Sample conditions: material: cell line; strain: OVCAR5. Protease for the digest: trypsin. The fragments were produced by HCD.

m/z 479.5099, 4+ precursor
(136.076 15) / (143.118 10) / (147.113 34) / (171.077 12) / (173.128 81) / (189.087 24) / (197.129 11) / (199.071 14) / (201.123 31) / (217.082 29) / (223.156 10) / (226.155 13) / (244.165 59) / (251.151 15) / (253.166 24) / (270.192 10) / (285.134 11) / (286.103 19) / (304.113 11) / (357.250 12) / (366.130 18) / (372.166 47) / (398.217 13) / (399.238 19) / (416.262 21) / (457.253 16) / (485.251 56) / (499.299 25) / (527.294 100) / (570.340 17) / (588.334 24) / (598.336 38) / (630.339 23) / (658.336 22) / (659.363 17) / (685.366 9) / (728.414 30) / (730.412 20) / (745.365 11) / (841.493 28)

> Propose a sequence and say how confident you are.
IREQMSESILSFHIPK
Match confidence: confident, 99%

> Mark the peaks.
y1 147.113
y2-H2O 226.155
y2 244.165
b2-NH3 253.166
b2 270.192
int(SES-H2O) 286.103
int(SES) 304.113
y3 357.250
int(SFH) 372.166
int(FHI) 398.217
b3 399.238
int(LSFH) 485.251
a4 499.299
b4 527.294
a5 630.339
b5 658.336
y6 728.414
b6 745.365
y7 841.493

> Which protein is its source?
Inositol polyphosphate 4-phosphatase type II (INPP4B, O15327), residues 251 to 266.

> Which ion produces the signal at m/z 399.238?
m/z 399.238 is assigned as b3, that is, the first 3 residues (IRE), charge 1+.

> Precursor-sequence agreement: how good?
Since the calculated m/z is 479.5081, the error works out to +3.7 ppm.

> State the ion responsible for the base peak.
m/z 527.294 is identified as b4, representing the first 4 residues (IREQ), charge 1+.